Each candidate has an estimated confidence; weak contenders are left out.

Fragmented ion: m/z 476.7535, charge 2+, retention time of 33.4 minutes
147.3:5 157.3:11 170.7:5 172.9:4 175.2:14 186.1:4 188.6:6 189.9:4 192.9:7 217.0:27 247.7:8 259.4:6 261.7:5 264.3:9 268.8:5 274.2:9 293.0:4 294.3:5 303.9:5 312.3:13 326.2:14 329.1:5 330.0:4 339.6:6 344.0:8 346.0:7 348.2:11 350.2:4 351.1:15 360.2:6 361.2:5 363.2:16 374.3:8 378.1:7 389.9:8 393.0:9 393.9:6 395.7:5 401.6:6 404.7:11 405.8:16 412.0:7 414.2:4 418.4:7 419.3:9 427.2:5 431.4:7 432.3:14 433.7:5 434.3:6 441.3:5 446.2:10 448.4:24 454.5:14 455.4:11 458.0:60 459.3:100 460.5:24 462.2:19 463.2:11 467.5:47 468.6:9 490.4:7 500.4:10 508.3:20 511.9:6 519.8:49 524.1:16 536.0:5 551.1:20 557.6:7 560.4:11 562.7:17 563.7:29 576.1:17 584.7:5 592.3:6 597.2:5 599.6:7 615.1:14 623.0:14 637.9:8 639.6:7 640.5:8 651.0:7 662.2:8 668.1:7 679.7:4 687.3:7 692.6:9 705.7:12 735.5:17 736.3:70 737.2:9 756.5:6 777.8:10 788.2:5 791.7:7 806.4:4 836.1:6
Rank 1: TDLDFLTK
Confidence: 98%
Other contenders: none in contention
Modified residues: none | Chemical formula: C43H69N9O15 | Theoretical neutral mass: 951.4913 Da | Mass error: +1.2 ppm | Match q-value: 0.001 | Protein's organism: Akkermansia muciniphila | Residues the ladder does not order: T1-D2, L3-D4, F5-T7
Assignments: [(217.0, "b2+"), (467.5, "prec-H2O++"), (508.3, "y4+"), (687.3, "b6-H2O+"), (736.3, "y6+"), (737.2, "y6+ isotope"), (806.4, "b7+")]

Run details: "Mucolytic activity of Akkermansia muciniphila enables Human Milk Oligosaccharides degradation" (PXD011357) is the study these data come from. Sample: Akkermansia muciniphila ATCC BAA-835. The proteins underwent trypsin digestion. The instrument was LTQ Orbitrap, and the fragmentation method was CID. Low-resolution MS/MS; allow 0.5 m/z on fragment masses.